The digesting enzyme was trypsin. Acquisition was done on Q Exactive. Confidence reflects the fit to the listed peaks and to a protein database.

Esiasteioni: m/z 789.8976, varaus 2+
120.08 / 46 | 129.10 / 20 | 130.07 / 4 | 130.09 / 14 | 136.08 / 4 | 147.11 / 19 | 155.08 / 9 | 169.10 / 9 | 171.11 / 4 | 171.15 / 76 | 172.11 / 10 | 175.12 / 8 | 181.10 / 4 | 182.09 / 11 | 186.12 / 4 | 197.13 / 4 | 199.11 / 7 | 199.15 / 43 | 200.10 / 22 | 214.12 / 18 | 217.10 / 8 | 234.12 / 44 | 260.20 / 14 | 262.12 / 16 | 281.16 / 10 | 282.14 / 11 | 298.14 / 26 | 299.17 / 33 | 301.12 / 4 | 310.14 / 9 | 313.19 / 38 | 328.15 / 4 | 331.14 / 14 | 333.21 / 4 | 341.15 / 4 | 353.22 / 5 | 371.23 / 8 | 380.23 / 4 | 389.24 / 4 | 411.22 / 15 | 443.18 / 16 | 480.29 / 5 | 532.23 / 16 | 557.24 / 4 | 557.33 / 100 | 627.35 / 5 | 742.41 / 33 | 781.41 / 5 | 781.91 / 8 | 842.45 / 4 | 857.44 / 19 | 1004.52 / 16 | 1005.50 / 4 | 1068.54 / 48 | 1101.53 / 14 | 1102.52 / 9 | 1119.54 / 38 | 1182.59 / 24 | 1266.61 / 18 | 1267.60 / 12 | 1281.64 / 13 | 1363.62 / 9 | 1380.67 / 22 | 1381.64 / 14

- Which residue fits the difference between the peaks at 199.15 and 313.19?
  Spacing 114.04 -> asparagine (N), residue mass 114.04.

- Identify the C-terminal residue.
  Lysine, K.

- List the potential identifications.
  {"VVNFS(+27.99)FDGQPAELK": "high"}

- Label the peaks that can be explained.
  y5 = 557.33, a2 = 171.15, imm. F = 120.08, int NF-28 = 234.12, b2 = 199.15, y10 = 1119.54, b3 = 313.19, y7 = 742.41, int PAE = 298.14, y12 = 1380.67, y1-18 = 129.10, y8 = 857.44, y1 = 147.11, int VN = 214.12, y11 = 1266.61, int NF = 262.12, y9 = 1004.52, int PAEL = 411.22, y10-18 = 1101.53, y2 = 260.20, y1-17 = 130.09, y12-17 = 1363.62, int PA = 169.10, y10-17 = 1102.52, y3-18 = 371.23, y3 = 389.24, int DGQ = 301.12, int VN-28 = 186.12

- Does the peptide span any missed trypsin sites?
  None present.

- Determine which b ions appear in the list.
  b2 and b3.